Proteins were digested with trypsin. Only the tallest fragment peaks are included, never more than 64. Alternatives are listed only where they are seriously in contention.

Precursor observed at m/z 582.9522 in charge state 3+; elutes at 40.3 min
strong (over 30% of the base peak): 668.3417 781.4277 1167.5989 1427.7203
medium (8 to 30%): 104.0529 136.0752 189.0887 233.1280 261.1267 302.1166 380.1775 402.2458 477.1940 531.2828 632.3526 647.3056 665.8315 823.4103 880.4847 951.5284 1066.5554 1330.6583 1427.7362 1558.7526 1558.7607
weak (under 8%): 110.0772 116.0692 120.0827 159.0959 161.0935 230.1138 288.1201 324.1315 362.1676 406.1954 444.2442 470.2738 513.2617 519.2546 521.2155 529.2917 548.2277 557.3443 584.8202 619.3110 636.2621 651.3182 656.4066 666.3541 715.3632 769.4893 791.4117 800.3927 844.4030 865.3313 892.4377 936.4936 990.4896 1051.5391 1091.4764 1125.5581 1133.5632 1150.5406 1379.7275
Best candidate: TSMPYTDAVIHEVQR
Probability correct: 99%
Mods: none; Calculated monoisotopic mass: 1745.8407 Da; Precursor mass error: -3.4 ppm; Bond coverage: 12 of 14; Precursor neutral mass: 1745.835 Da
Interpreted peaks:
mz,ion
104.0529,Imm-M
136.0752,Imm-Y
161.0935,a2
189.0887,b2
302.1166,b3-H2O
362.1676,int. PYT
402.2458,y3
477.1940,int. PYTD
531.2828,y4
548.2277,int. PYTDA
651.3182,y5-NH3
665.8315,y11++
668.3417,y5
781.4277,y6
823.4103,y14++
880.4847,y7
951.5284,y8
1066.5554,y9
1167.5989,y10
1330.6583,y11
1427.7203,y12
1558.7607,y13